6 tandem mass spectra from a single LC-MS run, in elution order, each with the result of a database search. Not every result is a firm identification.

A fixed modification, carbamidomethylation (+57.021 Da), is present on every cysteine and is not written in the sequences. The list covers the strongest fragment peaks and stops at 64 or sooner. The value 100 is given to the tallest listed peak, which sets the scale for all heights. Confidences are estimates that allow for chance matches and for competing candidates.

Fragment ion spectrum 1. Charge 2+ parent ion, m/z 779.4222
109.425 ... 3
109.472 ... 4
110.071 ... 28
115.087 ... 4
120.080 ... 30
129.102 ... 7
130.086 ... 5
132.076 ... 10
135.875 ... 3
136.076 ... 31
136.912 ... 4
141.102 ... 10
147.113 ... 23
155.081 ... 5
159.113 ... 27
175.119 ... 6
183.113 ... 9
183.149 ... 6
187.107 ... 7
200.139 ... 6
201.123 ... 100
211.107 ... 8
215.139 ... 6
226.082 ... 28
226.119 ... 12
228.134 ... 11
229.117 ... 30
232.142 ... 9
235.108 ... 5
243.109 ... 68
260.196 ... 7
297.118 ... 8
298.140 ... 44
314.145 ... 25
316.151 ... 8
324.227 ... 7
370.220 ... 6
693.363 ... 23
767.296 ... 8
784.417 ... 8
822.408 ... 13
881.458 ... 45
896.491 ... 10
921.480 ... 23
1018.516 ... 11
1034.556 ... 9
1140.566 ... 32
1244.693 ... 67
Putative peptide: NQAPILVEIGFGSGR
P(correct): 99%
Competing matches: none found
Mods: none
Peaks accounted for: {"y1": 175.119, "y2": 232.142, "y7": 693.363, "y8": 822.408, "y9": 921.480, "y10": 1034.556, "y12": 1244.693, "b2": 243.109, "b3": 314.145, "b2-NH3": 226.082, "b3-NH3": 297.118, "int PIL": 324.227, "immonium F": 120.080}

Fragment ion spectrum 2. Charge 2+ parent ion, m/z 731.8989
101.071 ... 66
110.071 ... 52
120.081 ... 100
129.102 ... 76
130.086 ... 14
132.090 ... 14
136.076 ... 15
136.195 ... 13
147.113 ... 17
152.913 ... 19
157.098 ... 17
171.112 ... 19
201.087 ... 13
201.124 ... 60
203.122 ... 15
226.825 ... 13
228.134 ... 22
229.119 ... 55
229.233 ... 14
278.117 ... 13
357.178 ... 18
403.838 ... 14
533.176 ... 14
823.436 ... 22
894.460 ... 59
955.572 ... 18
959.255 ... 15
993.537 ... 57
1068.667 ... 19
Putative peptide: GVAEIVAVEATFTR
P(correct): 90%
Competing matches: none found
Mods: none
Peaks accounted for: {"y7": 823.436, "y8": 894.460, "y9": 993.537, "b2": 157.098, "b3": 228.134, "b4": 357.178, "a2": 129.102, "int VA": 171.112, "int AE": 201.087, "int VE-CO": 201.124, "int VE": 229.119, "immonium F": 120.081}

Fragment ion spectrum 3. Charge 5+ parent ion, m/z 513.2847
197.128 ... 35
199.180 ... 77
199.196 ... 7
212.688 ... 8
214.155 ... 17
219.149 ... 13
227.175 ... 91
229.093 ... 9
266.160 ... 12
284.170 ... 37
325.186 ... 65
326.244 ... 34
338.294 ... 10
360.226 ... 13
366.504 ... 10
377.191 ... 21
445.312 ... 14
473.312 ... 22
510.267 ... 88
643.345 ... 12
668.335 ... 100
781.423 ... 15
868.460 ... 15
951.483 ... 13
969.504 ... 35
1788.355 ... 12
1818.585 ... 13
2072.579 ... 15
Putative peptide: LIVFLNENNVPVQLTSISAPEHK
P(correct): 90%
Competing matches: none found
Mods: none
Peaks accounted for: {"y2": 284.170, "y4": 510.267, "y6": 668.335, "y7": 781.423, "y8": 868.460, "y9": 969.504, "b2": 227.175, "b3": 326.244, "b4": 473.312, "y2-H2O": 266.160, "y9-H2O": 951.483, "a2": 199.180, "int VP": 197.128, "int NN": 229.093, "int PVQ": 325.186, "int IVF": 360.226}

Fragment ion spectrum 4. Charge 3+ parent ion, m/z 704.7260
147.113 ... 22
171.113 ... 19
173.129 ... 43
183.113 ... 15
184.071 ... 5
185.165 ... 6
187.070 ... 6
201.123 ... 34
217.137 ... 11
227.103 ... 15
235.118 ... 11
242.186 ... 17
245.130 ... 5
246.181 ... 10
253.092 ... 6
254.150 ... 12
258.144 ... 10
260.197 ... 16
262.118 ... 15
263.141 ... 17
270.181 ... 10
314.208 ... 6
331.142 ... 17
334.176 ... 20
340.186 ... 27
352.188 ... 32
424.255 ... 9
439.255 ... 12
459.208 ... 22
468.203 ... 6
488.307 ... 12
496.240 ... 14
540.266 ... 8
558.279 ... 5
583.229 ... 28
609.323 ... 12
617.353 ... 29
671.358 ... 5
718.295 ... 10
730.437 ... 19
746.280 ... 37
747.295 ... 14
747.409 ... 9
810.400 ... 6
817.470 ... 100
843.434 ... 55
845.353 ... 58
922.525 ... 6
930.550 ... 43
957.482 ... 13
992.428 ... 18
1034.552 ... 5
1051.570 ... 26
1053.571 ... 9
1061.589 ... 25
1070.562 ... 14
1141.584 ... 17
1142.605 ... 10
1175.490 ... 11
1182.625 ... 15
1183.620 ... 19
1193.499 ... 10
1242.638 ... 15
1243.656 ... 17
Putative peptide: LKPELVANGEMISIEEVLK
P(correct): 99%
Competing matches: none found
Mods: none
Peaks accounted for: {"y1": 147.113, "y2": 260.197, "y4": 488.307, "y5": 617.353, "y6": 730.437, "y7": 817.470, "y8": 930.550, "y9": 1061.589, "b2": 242.186, "b9": 922.525, "b10": 1051.570, "b11": 1182.625, "b8-H2O²⁺": 424.255, "b10-NH3": 1034.552, "int ISI": 314.208, "int PEL": 340.186, "int PELV": 439.255, "int SIEE": 459.208, "b11 M+1": 1183.620}

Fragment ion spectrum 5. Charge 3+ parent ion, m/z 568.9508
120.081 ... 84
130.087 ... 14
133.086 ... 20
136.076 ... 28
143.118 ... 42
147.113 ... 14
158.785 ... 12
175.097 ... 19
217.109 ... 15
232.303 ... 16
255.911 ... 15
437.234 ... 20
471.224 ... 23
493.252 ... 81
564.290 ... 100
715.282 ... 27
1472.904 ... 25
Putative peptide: QNDPEMILSLAGGGFR
P(correct): 60%
Competing matches: none found
Peaks accounted for: {"y5": 493.252, "y6": 564.290, "b6": 715.282, "int PEMI": 471.224, "immonium F": 120.081}

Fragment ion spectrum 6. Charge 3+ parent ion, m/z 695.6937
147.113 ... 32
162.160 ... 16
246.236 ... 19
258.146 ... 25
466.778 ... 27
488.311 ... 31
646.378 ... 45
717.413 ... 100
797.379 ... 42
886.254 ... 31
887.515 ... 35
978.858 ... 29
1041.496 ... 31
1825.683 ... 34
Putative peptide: KGVSYFDWGASGLASALVEK
P(correct): 90%
Competing matches: none found
Mods: none
Peaks accounted for: {"y1": 147.113, "y4": 488.311, "y6": 646.378, "y7": 717.413, "y9": 887.515, "b7": 797.379, "y2-H2O": 258.146}

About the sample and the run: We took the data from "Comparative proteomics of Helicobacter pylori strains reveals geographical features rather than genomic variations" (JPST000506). Experimental condition: organism: Helicobacter pylori. Proteins were digested with trypsin.